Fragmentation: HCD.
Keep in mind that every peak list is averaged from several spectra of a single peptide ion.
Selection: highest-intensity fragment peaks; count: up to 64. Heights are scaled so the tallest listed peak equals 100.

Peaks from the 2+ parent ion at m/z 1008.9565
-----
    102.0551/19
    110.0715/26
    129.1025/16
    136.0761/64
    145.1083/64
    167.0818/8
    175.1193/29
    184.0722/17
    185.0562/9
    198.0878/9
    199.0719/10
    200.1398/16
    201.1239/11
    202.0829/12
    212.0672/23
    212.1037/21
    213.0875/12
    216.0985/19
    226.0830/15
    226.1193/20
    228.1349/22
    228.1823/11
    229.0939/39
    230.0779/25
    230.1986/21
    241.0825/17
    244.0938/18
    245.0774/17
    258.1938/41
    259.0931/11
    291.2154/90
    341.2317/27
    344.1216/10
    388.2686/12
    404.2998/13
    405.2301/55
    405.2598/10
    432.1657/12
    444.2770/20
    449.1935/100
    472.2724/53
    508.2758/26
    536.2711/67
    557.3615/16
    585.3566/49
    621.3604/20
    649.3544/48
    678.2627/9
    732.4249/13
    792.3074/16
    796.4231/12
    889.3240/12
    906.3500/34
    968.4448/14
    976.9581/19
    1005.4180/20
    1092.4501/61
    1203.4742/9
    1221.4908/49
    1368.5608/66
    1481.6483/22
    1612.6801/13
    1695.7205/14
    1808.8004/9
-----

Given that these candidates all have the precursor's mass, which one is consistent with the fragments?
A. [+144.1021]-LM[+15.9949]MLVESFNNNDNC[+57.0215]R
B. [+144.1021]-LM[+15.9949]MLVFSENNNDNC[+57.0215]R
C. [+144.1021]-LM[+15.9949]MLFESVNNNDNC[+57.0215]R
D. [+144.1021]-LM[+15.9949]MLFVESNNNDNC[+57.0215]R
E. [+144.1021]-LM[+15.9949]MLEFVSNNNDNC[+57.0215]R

Answer: C ([+144.1021]-LM[+15.9949]MLFESVNNNDNC[+57.0215]R). Matched b and y ions stand at 12 for A, 12 for B, 16 for C, 14 for D and 13 for E.

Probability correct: 99%
Matched peaks:
ion	m/z
y3	449.19
b3	536.27
y11	1368.56
tag ion	145.11
y9	1092.45
b2	405.23
b3-CH4SO	472.27
y10	1221.49
b4-CH4SO	585.36
b4	649.35
b1	258.19
internal NN	229.09
y7	906.35
y1	175.12
b2-CH4SO	341.23
a3	508.28
internal ND	230.08
y12	1481.65
a1	230.20
y8	1005.42
a4	621.36
p-CH4SO²⁺	976.96
E immonium	102.06
y6	792.31
y14-CH4SO	1695.72
b5-CH4SO	732.42
y13	1612.68
b5	796.42
y7-NH3	889.32
internal ND-CO	202.08
y3-NH3	432.17
internal NND	344.12
y5	678.26
y10-H2O	1203.47